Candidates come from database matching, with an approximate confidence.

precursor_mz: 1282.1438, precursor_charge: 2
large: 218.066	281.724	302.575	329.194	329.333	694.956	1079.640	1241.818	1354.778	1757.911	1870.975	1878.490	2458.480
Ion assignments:
m/z 1079.640: y10
m/z 1354.778: y13
m/z 1757.911: y17
m/z 329.194: y3
Best match: TGPNC(cam)YLGC(cam)SVAGFPNLLTVLGPR (60%); else other (40%)
Observed mass: 2562.273 Da

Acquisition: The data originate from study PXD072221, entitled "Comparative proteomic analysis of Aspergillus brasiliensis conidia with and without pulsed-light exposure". Sample from Aspergillus brasiliensis CBS 101740. Conditions of this sample: strain: CBS 101740; material: conidia; treatment: untreated control; dose: 0 J/cm2. Proteins were digested with trypsin. Source instrument: Q Exactive HF.